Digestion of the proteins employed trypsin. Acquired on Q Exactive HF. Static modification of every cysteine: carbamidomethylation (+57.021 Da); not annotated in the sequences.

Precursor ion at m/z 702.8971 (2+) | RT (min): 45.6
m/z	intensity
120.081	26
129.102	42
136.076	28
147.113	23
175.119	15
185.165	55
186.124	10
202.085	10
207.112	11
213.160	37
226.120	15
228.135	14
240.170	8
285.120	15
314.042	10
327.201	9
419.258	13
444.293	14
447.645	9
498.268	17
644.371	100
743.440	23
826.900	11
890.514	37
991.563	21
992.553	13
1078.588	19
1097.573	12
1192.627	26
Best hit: VLNSTFVPQSGKK 99%
PTMs: none
Molecular formula: C63H105N17O19
Backbone bonds with an ion: 8 of 12
Observed mass: 1403.780 Da
Peptide ends: one end was not made by the enzyme
Order taken from the database: V1-L2, P8-Q9, S10-K12
Interpreted peaks:
ion	m/z
imm. F	120.08
y(1)-H2O	129.10
y(1)	147.11
a(2)	185.17
internal GK	186.12
b(2)	213.16
internal PQ	226.12
internal LN	228.14
b(3)	327.20
y(4)	419.26
internal PQSGK	498.27
y(6)	644.37
y(7)	743.44
y(8)	890.51
y(9)	991.56
y(10)	1078.59
y(11)	1192.63